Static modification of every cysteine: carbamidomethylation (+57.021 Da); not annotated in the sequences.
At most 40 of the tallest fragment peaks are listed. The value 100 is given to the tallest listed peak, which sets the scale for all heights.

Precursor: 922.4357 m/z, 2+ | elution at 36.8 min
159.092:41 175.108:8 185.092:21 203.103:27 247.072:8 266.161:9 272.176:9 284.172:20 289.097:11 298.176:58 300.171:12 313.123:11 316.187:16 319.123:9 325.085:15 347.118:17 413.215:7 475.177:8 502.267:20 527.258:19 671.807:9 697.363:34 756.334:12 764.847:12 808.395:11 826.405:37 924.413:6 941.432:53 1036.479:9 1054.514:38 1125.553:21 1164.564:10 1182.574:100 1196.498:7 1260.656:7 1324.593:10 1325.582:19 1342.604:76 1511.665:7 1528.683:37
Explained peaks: imm(W) = 159.092, a2 = 175.108, b2-H2O = 185.092, b2 = 203.103, y2-H2O = 266.161, int. IW-CO = 272.176, y2 = 284.172, int. CGA = 289.097, b3-H2O = 298.176, int. IW = 300.171, b3 = 316.187, int. WC-CO = 319.123, int. WC = 347.118, y3 = 413.215, int. WCGA = 475.177, b4 = 502.267, y4 = 527.258, y12++ = 671.807, y6 = 697.363, y13-NH3++ = 756.334, y13++ = 764.847, y7-H2O = 808.395, y7 = 826.405, y8-NH3 = 924.413, y8 = 941.432, y9 = 1054.514, y10 = 1125.553, y11-H2O = 1164.564, y11 = 1182.574, y12-H2O = 1324.593, y12-NH3 = 1325.582, y12 = 1342.604, y13-NH3 = 1511.665, y13 = 1528.683
Plausible peptides:
#1 TTIWCGAIDEGLNEHK	near certain
PTMs: only the fixed ones | Elemental formula: C79H122N22O27S | Error: -0.1 ppm | Intensity explained: 93% | Bond coverage: 12 of 15 | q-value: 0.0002

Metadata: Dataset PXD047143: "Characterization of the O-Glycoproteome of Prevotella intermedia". The biological source of the sample is Prevotella intermedia ATCC 25611 = DSM 20706. The sample: strain: ATCC 25611. Digestion was done with trypsin. Run on Orbitrap Fusion Lumos, fragmented with HCD.